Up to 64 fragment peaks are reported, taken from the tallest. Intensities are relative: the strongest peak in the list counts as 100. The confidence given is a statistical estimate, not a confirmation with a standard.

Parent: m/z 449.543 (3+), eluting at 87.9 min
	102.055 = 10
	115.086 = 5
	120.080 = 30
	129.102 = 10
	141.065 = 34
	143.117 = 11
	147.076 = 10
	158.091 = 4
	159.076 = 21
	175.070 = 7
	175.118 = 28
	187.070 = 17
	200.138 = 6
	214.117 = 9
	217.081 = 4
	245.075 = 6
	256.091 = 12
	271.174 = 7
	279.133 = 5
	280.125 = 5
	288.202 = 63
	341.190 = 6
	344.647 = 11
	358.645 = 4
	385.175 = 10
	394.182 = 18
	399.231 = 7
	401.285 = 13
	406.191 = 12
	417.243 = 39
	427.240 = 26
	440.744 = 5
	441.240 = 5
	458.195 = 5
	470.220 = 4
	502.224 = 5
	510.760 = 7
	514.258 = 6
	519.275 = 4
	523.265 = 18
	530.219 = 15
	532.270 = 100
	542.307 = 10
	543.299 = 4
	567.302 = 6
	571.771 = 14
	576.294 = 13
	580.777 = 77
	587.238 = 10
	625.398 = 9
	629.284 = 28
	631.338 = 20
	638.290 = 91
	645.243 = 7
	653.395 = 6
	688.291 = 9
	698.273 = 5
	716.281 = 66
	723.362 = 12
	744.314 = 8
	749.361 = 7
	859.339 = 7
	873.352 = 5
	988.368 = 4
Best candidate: ADDREEVDELR - confident, 99%
PTMs: none | Chemical formula: C53H87N17O24 | Calculated mass: 1345.6110 Da | Matched intensity: 65% | Bonds covered: 10 of 10 | Neutral mass: 1345.607 Da | Stretches of unproven order: none
Peak assignments:
- y4, 532.27
- y10++, 638.29
- y9++, 580.78
- b6, 716.28
- y2, 288.20
- y3, 417.24
- y1, 175.12
- y10-H2O++, 629.28
- a2, 159.08
- y5, 631.34
- y8++, 523.27
- b2, 187.07
- DREE internal, 530.22
- y9-H2O++, 571.77
- imm. E, 102.06
- b5, 587.24
- a6, 688.29
- y2-NH3, 271.17
- y3-H2O, 399.23
- y4-H2O, 514.26
- DE internal, 245.08
- b6-H2O, 698.27
- b4, 458.20
- b6++, 358.65
- DE-CO internal, 217.08
- y1-NH3, 158.09

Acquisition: The sample: organism: Synechococcus; treatment: cyanophage infection. Protein digestion was performed with trypsin. The peptide ions were fragmented by HCD; the mass spectrometer was Q Exactive.